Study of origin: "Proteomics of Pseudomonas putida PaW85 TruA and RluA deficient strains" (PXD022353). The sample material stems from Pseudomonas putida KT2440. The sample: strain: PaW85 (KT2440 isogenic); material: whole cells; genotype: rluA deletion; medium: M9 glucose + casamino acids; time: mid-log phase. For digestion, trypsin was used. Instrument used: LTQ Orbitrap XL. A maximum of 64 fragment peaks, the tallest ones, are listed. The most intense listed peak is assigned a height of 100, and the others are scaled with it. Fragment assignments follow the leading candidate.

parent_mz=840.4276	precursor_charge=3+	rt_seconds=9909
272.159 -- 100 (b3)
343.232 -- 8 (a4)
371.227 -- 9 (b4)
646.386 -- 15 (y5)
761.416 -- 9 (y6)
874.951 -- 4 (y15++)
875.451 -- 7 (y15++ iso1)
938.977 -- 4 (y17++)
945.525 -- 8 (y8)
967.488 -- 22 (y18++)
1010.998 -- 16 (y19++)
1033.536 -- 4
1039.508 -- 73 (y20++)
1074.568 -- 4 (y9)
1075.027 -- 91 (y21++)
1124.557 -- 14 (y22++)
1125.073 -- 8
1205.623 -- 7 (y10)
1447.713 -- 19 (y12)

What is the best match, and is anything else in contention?
TGLVAGSGGASTLNQMEALDTLREK
Assignment confidence: near certain, 99%

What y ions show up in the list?
y5, y6, y8, y9, y10, y12, y15, y17, y18, y19, y20, y21 and y22.

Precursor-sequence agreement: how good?
Calculation gives m/z 840.4305, hence an error of -3.5 ppm.

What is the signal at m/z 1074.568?
The peak at m/z 1074.568 belongs to y9, i.e. the last 9 residues (EALDTLREK), charge 1+.